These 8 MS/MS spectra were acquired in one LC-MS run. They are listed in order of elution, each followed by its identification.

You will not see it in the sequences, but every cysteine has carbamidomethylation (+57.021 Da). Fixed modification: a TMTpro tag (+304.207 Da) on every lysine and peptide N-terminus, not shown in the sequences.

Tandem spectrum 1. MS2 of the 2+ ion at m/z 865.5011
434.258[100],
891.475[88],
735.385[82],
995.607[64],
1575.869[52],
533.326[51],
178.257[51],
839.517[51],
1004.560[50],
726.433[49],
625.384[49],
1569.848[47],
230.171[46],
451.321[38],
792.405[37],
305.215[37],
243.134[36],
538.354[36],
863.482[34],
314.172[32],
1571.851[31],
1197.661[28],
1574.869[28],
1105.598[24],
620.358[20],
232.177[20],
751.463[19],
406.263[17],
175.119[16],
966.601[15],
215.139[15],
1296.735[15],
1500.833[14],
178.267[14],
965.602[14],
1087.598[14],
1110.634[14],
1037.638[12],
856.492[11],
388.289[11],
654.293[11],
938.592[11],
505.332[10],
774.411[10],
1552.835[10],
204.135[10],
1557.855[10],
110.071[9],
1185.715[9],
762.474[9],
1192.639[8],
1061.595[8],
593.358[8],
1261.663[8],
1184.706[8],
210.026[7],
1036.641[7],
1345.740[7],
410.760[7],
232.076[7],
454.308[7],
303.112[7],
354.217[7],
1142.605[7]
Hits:
  EVSDGVLTSSK | 99%
Labelled peaks:
434.258[100] = b1+,
891.475[88] = b6+,
735.385[82] = b4+,
995.607[64] = y7+,
1575.869[52] = ?,
533.326[51] = b2+,
178.257[51] = ?,
839.517[51] = y5+,
1004.560[50] = b7+,
726.433[49] = y4+,
625.384[49] = y3+,
1569.848[47] = ?,
230.171[46] = ?,
451.321[38] = y1+,
792.405[37] = b5+,
305.215[37] = whole tag,
243.134[36] = ?,
538.354[36] = y2+,
863.482[34] = a6+,
314.172[32] = ?,
1571.851[31] = ?,
1197.661[28] = y9+,
1574.869[28] = ?,
1105.598[24] = b8+,
620.358[20] = b3+,
232.177[20] = ?,
751.463[19] = ?,
406.263[17] = a1+,
175.119[16] = ?,
966.601[15] = ?,
215.139[15] = int(LT),
1296.735[15] = y10+,
1500.833[14] = ?,
178.267[14] = ?,
965.602[14] = ?,
1087.598[14] = b8-H2O+,
1110.634[14] = y8+,
1037.638[12] = ?,
856.492[11] = prec-H2O++,
388.289[11] = ?,
654.293[11] = ?,
938.592[11] = y6+,
505.332[10] = a2+,
774.411[10] = ?,
1552.835[10] = ?,
204.135[10] = ?,
1557.855[10] = ?,
110.071[9] = ?,
1185.715[9] = ?,
762.474[9] = ?,
1192.639[8] = b9+,
1061.595[8] = ?,
593.358[8] = ?,
1261.663[8] = b10-H2O+,
1184.706[8] = ?,
210.026[7] = ?,
1036.641[7] = ?,
1345.740[7] = ?,
410.760[7] = ?,
232.076[7] = ?,
454.308[7] = ?,
303.112[7] = ?,
354.217[7] = ?,
1142.605[7] = ?

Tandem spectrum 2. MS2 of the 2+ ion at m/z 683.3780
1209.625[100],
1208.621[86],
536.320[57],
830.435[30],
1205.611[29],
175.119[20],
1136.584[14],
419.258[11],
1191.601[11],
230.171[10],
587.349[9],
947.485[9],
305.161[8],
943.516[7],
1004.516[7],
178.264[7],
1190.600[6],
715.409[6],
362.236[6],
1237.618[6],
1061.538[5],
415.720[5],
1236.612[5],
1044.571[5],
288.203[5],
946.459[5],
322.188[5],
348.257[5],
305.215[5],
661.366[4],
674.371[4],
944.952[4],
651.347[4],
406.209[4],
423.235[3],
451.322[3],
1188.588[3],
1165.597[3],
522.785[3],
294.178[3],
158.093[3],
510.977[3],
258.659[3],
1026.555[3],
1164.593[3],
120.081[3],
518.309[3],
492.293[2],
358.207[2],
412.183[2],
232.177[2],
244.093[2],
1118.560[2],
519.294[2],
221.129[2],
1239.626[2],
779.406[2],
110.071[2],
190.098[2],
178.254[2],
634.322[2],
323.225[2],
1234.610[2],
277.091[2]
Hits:
  GGPAQDLTFR | 99%
Labelled peaks:
1209.625[100] = ?,
1208.621[86] = ?,
536.320[57] = y4+,
830.435[30] = b6+,
1205.611[29] = ?,
175.119[20] = y1+,
1136.584[14] = ?,
419.258[11] = b2+,
1191.601[11] = ?,
230.171[10] = ?,
587.349[9] = b4+,
947.485[9] = ?,
305.161[8] = y2-NH3+,
943.516[7] = b7+,
1004.516[7] = y9+,
178.264[7] = ?,
1190.600[6] = ?,
715.409[6] = b5+,
362.236[6] = b1+,
1237.618[6] = ?,
1061.538[5] = ?,
415.720[5] = ?,
1236.612[5] = ?,
1044.571[5] = b8+,
288.203[5] = ?,
946.459[5] = ?,
322.188[5] = y2+,
348.257[5] = ?,
305.215[5] = whole tag,
661.366[4] = ?,
674.371[4] = prec-H2O++,
944.952[4] = ?,
651.347[4] = y5+,
406.209[4] = y3-NH3+,
423.235[3] = y3+,
451.322[3] = ?,
1188.588[3] = ?,
1165.597[3] = ?,
522.785[3] = ?,
294.178[3] = ?,
158.093[3] = y1-NH3+,
510.977[3] = ?,
258.659[3] = ?,
1026.555[3] = b8-H2O+,
1164.593[3] = ?,
120.081[3] = imm(F),
518.309[3] = y4-H2O+,
492.293[2] = ?,
358.207[2] = ?,
412.183[2] = int(PAQD),
232.177[2] = ?,
244.093[2] = ?,
1118.560[2] = ?,
519.294[2] = y4-NH3+,
221.129[2] = ?,
1239.626[2] = ?,
779.406[2] = y6+,
110.071[2] = ?,
190.098[2] = ?,
178.254[2] = ?,
634.322[2] = y5-NH3+,
323.225[2] = ?,
1234.610[2] = ?,
277.091[2] = ?

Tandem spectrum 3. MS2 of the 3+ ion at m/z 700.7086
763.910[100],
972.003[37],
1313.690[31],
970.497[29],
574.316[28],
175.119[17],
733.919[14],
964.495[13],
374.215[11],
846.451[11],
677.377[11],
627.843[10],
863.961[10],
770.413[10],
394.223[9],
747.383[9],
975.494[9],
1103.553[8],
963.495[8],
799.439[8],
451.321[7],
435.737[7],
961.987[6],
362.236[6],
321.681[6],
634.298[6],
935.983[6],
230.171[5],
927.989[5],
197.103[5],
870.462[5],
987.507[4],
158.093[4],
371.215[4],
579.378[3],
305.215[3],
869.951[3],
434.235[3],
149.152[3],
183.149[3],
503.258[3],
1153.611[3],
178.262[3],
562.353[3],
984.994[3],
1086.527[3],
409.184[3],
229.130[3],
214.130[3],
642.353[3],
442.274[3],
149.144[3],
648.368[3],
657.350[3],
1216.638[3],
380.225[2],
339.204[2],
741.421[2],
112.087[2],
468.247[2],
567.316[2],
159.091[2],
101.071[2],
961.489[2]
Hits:
  GPDGRPLQEVIMEQAR | 90%
Labelled peaks:
763.910[100] = y13++,
972.003[37] = ?,
1313.690[31] = y11+,
970.497[29] = ?,
574.316[28] = b3+,
175.119[17] = y1+,
733.919[14] = b11++,
964.495[13] = ?,
374.215[11] = y3+,
846.451[11] = y7+,
677.377[11] = b10++,
627.843[10] = b9++,
863.961[10] = b13++,
770.413[10] = b5-NH3+,
394.223[9] = b5++,
747.383[9] = y6+,
975.494[9] = y8+,
1103.553[8] = y9+,
963.495[8] = ?,
799.439[8] = b12++,
451.321[7] = ?,
435.737[7] = ?,
961.987[6] = ?,
362.236[6] = b1+,
321.681[6] = ?,
634.298[6] = y5+,
935.983[6] = ?,
230.171[5] = ?,
927.989[5] = b14++,
197.103[5] = ?,
870.462[5] = ?,
987.507[4] = ?,
158.093[4] = y1-NH3+,
371.215[4] = ?,
579.378[3] = ?,
305.215[3] = whole tag,
869.951[3] = y15++,
434.235[3] = b6-NH3++,
149.152[3] = ?,
183.149[3] = ?,
503.258[3] = y4+,
1153.611[3] = ?,
178.262[3] = ?,
562.353[3] = ?,
984.994[3] = ?,
1086.527[3] = y9-NH3+,
409.184[3] = ?,
229.130[3] = y2-NH3+,
214.130[3] = int(GR),
642.353[3] = ?,
442.274[3] = ?,
149.144[3] = ?,
648.368[3] = ?,
657.350[3] = y11++,
1216.638[3] = y10+,
380.225[2] = ?,
339.204[2] = int(PLQ),
741.421[2] = ?,
112.087[2] = imm(R-NH3),
468.247[2] = int(PLQE),
567.316[2] = int(PLQEV),
159.091[2] = ?,
101.071[2] = imm(Q),
961.489[2] = ?

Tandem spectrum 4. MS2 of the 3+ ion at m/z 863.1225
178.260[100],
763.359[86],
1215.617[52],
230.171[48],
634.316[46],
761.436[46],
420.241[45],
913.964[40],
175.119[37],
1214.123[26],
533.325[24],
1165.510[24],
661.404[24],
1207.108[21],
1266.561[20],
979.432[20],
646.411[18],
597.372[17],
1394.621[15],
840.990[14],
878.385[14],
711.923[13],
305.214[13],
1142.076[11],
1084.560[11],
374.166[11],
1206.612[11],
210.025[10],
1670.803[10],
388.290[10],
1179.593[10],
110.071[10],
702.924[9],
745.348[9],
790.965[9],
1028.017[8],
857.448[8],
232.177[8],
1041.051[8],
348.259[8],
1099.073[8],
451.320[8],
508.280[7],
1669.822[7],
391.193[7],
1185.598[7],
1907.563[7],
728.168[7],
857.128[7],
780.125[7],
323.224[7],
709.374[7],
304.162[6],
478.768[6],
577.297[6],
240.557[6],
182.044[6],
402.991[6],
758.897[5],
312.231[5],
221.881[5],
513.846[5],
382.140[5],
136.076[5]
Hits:
  DLIDKQTWTDEGSVSER | 99%
Labelled peaks:
178.260[100] = ?,
763.359[86] = y7+,
1215.617[52] = ?,
230.171[48] = ?,
634.316[46] = y6+,
761.436[46] = b4+,
420.241[45] = b1+,
913.964[40] = y13++,
175.119[37] = y1+,
1214.123[26] = ?,
533.325[24] = b2+,
1165.510[24] = y10+,
661.404[24] = b6++,
1207.108[21] = ?,
1266.561[20] = y11+,
979.432[20] = y9+,
646.411[18] = b3+,
597.372[17] = b5++,
1394.621[15] = y12+,
840.990[14] = ?,
878.385[14] = y8+,
711.923[13] = b7++,
305.214[13] = whole tag,
1142.076[11] = ?,
1084.560[11] = y16++,
374.166[11] = y3-NH3+,
1206.612[11] = ?,
210.025[10] = ?,
1670.803[10] = ?,
388.290[10] = ?,
1179.593[10] = ?,
110.071[10] = ?,
702.924[9] = b7-H2O++,
745.348[9] = y7-H2O+,
790.965[9] = ?,
1028.017[8] = y15++,
857.448[8] = prec-NH3+++,
232.177[8] = ?,
1041.051[8] = ?,
348.259[8] = ?,
1099.073[8] = ?,
451.320[8] = ?,
508.280[7] = ?,
1669.822[7] = ?,
391.193[7] = y3+,
1185.598[7] = ?,
1907.563[7] = ?,
728.168[7] = ?,
857.128[7] = ?,
780.125[7] = ?,
323.224[7] = ?,
709.374[7] = ?,
304.162[6] = y2+,
478.768[6] = ?,
577.297[6] = y5+,
240.557[6] = ?,
182.044[6] = ?,
402.991[6] = ?,
758.897[5] = ?,
312.231[5] = ?,
221.881[5] = ?,
513.846[5] = ?,
382.140[5] = ?,
136.076[5] = ?

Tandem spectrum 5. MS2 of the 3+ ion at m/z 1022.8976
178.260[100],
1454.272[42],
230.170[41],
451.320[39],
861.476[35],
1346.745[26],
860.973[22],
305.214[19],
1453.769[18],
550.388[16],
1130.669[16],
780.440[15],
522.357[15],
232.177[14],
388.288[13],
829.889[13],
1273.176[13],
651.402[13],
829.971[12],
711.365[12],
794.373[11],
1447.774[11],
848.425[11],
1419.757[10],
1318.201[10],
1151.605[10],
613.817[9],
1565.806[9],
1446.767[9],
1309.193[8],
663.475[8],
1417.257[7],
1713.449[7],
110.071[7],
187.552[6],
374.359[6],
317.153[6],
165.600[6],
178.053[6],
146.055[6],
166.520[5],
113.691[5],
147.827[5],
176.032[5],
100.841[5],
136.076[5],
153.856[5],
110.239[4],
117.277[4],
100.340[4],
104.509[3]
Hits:
  TKYETDAIQRTEELEEAK | 90%
Labelled peaks:
178.260[100] = ?,
1454.272[42] = ?,
230.170[41] = ?,
451.320[39] = y1+,
861.476[35] = y12++ isotope,
1346.745[26] = b6+,
860.973[22] = y12++,
305.214[19] = whole tag,
1453.769[18] = ?,
550.388[16] = ?,
1130.669[16] = b4+,
780.440[15] = y4+,
522.357[15] = y2+,
232.177[14] = ?,
388.288[13] = ?,
829.889[13] = ?,
1273.176[13] = b16++,
651.402[13] = y3+,
829.971[12] = b9++,
711.365[12] = ?,
794.373[11] = ?,
1447.774[11] = ?,
848.425[11] = ?,
1419.757[10] = ?,
1318.201[10] = ?,
1151.605[10] = y7+,
613.817[9] = ?,
1565.806[9] = ?,
1446.767[9] = ?,
1309.193[8] = ?,
663.475[8] = ?,
1417.257[7] = ?,
1713.449[7] = ?,
110.071[7] = ?,
187.552[6] = ?,
374.359[6] = ?,
317.153[6] = ?,
165.600[6] = ?,
178.053[6] = ?,
146.055[6] = ?,
166.520[5] = ?,
113.691[5] = ?,
147.827[5] = ?,
176.032[5] = ?,
100.841[5] = ?,
136.076[5] = imm(Y),
153.856[5] = ?,
110.239[4] = ?,
117.277[4] = ?,
100.340[4] = ?,
104.509[3] = ?

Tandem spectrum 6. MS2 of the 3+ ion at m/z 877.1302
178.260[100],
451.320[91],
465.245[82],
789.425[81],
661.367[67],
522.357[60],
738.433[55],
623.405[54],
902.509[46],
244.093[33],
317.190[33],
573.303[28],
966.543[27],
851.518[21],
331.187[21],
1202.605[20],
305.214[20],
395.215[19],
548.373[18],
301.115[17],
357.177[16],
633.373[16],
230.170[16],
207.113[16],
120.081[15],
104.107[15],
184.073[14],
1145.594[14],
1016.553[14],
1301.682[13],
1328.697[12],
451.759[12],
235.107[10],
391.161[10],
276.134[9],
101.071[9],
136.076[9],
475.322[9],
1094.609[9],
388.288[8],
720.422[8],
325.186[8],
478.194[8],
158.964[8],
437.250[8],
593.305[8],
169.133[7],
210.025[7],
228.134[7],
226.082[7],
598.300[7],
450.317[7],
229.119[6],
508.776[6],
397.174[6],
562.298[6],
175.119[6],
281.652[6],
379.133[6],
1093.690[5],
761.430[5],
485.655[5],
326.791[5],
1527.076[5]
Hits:
  CPVQLNEGVSFQDLDTAK | 99%
Labelled peaks:
178.260[100] = ?,
451.320[91] = y1+,
465.245[82] = b1+,
789.425[81] = b4+,
661.367[67] = b3+,
522.357[60] = y2+,
738.433[55] = y4+,
623.405[54] = y3+,
902.509[46] = b5+,
244.093[33] = int(NE),
317.190[33] = ?,
573.303[28] = ?,
966.543[27] = y6+,
851.518[21] = y5+,
331.187[21] = ?,
1202.605[20] = ?,
305.214[20] = whole tag,
395.215[19] = ?,
548.373[18] = ?,
301.115[17] = int(NEG),
357.177[16] = int(LNE),
633.373[16] = a3+,
230.170[16] = ?,
207.113[16] = int(SF-CO),
120.081[15] = imm(F),
104.107[15] = ?,
184.073[14] = ?,
1145.594[14] = b7+,
1016.553[14] = b6+,
1301.682[13] = b9+,
1328.697[12] = y9+,
451.759[12] = ?,
235.107[10] = int(SF),
391.161[10] = int(FQD),
276.134[9] = int(FQ),
101.071[9] = imm(Q),
136.076[9] = ?,
475.322[9] = ?,
1094.609[9] = y7+,
388.288[8] = ?,
720.422[8] = y4-H2O+,
325.186[8] = int(PVQ),
478.194[8] = int(SFQD),
158.964[8] = ?,
437.250[8] = a1+,
593.305[8] = ?,
169.133[7] = ?,
210.025[7] = ?,
228.134[7] = int(VQ),
226.082[7] = int(NE-H2O),
598.300[7] = ?,
450.317[7] = ?,
229.119[6] = int(DL),
508.776[6] = ?,
397.174[6] = ?,
562.298[6] = b2+,
175.119[6] = ?,
281.652[6] = ?,
379.133[6] = ?,
1093.690[5] = ?,
761.430[5] = a4+,
485.655[5] = ?,
326.791[5] = ?,
1527.076[5] = ?

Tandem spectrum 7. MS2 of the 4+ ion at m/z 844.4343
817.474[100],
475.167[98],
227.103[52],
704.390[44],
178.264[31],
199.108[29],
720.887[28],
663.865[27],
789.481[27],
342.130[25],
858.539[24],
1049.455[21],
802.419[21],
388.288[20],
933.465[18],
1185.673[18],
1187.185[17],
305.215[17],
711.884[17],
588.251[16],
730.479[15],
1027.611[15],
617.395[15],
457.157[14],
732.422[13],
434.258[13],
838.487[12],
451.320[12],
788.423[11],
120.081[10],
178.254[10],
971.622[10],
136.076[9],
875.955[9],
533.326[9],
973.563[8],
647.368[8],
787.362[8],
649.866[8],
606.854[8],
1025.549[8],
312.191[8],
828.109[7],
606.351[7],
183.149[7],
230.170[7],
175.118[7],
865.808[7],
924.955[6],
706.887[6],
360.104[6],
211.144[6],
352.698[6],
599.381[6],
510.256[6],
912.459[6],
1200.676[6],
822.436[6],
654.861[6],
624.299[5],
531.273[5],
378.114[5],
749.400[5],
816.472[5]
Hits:
  EVNGLPIM[+15.9949]ESNYFDPSKIQLPEDD | 90%
Labelled peaks:
817.474[100] = b5+,
475.167[98] = y4+,
227.103[52] = ?,
704.390[44] = b4+,
178.264[31] = ?,
199.108[29] = ?,
720.887[28] = ?,
663.865[27] = ?,
789.481[27] = a5+,
342.130[25] = int(PED),
858.539[24] = int(PSKIQ),
1049.455[21] = ?,
802.419[21] = ?,
388.288[20] = ?,
933.465[18] = ?,
1185.673[18] = ?,
1187.185[17] = ?,
305.215[17] = whole tag,
711.884[17] = ?,
588.251[16] = y5+,
730.479[15] = int(PSKI),
1027.611[15] = b7+,
617.395[15] = int(PSK),
457.157[14] = y4-H2O+,
732.422[13] = int(DPSK),
434.258[13] = b1+,
838.487[12] = ?,
451.320[12] = ?,
788.423[11] = ?,
120.081[10] = imm(F),
178.254[10] = ?,
971.622[10] = int(PSKIQL),
136.076[9] = imm(Y),
875.955[9] = ?,
533.326[9] = b2+,
973.563[8] = ?,
647.368[8] = b3+,
787.362[8] = ?,
649.866[8] = ?,
606.854[8] = ?,
1025.549[8] = ?,
312.191[8] = ?,
828.109[7] = ?,
606.351[7] = ?,
183.149[7] = ?,
230.170[7] = ?,
175.118[7] = ?,
865.808[7] = ?,
924.955[6] = ?,
706.887[6] = ?,
360.104[6] = y3-H2O+,
211.144[6] = ?,
352.698[6] = ?,
599.381[6] = int(PSK-H2O),
510.256[6] = ?,
912.459[6] = ?,
1200.676[6] = ?,
822.436[6] = ?,
654.861[6] = ?,
624.299[5] = ?,
531.273[5] = ?,
378.114[5] = y3+,
749.400[5] = ?,
816.472[5] = ?

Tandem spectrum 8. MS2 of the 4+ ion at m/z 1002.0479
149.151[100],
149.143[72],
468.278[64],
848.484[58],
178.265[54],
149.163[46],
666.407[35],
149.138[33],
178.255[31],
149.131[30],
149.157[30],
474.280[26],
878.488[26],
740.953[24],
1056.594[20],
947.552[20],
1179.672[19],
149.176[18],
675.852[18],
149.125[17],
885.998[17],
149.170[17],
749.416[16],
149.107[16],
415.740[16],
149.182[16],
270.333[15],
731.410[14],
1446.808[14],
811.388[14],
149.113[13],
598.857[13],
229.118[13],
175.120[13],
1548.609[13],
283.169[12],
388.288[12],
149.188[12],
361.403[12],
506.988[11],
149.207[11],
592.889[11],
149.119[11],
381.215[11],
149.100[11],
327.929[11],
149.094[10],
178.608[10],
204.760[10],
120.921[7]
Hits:
  YPPSVVESDAADIVFLIDSSDAVKPDGIAHIR | 90%
Labelled peaks:
149.151[100] = ?,
149.143[72] = ?,
468.278[64] = b1+,
848.484[58] = b5+,
178.265[54] = ?,
149.163[46] = ?,
666.407[35] = y6+,
149.138[33] = ?,
178.255[31] = ?,
149.131[30] = ?,
149.157[30] = ?,
474.280[26] = ?,
878.488[26] = y8+,
740.953[24] = y11++,
1056.594[20] = ?,
947.552[20] = b6+,
1179.672[19] = ?,
149.176[18] = ?,
675.852[18] = ?,
149.125[17] = ?,
885.998[17] = ?,
149.170[17] = ?,
749.416[16] = b4+,
149.107[16] = ?,
415.740[16] = ?,
149.182[16] = ?,
270.333[15] = ?,
731.410[14] = b4-H2O+,
1446.808[14] = ?,
811.388[14] = ?,
149.113[13] = ?,
598.857[13] = ?,
229.118[13] = ?,
175.120[13] = y1+,
1548.609[13] = ?,
283.169[12] = ?,
388.288[12] = ?,
149.188[12] = ?,
361.403[12] = ?,
506.988[11] = ?,
149.207[11] = ?,
592.889[11] = ?,
149.119[11] = ?,
381.215[11] = int(PPSV),
149.100[11] = ?,
327.929[11] = ?,
149.094[10] = ?,
178.608[10] = ?,
204.760[10] = ?,
120.921[7] = ?

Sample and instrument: In terms of species, the sample is from Mus musculus. Sample conditions: material: heart. Digestion was done with trypsin. Acquisition: HCD on Orbitrap Fusion Lumos.